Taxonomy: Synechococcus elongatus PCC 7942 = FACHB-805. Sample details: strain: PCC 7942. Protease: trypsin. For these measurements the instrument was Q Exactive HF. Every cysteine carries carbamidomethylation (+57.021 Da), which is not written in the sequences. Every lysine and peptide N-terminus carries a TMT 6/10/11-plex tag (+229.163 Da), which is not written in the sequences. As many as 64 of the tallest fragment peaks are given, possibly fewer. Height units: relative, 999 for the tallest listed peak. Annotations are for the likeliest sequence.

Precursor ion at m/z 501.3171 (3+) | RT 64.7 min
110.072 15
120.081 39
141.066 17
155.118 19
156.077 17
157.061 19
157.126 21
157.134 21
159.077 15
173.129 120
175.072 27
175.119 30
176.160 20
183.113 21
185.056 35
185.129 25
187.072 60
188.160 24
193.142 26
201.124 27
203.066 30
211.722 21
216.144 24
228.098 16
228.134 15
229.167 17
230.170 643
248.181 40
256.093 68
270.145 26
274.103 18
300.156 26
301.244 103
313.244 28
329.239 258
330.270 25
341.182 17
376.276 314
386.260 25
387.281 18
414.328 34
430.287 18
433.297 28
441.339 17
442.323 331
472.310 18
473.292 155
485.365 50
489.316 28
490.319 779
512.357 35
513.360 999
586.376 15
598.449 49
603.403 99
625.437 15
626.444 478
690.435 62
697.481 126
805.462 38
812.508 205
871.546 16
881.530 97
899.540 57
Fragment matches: 376.276 = y1, 490.319 = y2, 603.403 = y3, 690.435 = y4, 805.462 = y5, 329.239 = b1, 442.323 = b2, 513.360 = b3, 626.444 = b4, 697.481 = b5, 812.508 = b6, 899.540 = b7, 472.310 = y2-H2O, 473.292 = y2-NH3, 586.376 = y3-NH3, 881.530 = b7-H2O, 301.244 = a1, 414.328 = a2, 485.365 = a3, 598.449 = a4, 871.546 = a7, 157.134 = internal IA-CO, 159.077 = internal AD-CO, 173.129 = internal SL-CO, 175.072 = internal DS-CO, 183.113 = internal SL-H2O, 185.056 = internal DS-H2O, 185.129 = internal IA, 187.072 = internal AD, 201.124 = internal SL, 203.066 = internal DS, 228.134 = internal LN, 256.093 = internal ADS-H2O, 274.103 = internal ADS, 300.156 = internal IAD, 230.170 = intact tag
Peptide call: VIAIADSLNK [near certain]
Elemental formula: C62[13C]8H122N14[15N]2O19; Precursor error: +0.9 ppm; Intensity explained: 89%; Bond coverage: 9 of 9; From protein: Plastoquinone biosynthesis coenzyme/ Coq4 family protein (Synpcc7942_0304, Q31RI3); Location: 30-39; Precursor neutral mass: 1500.929 Da; Order not shown by the fragments: none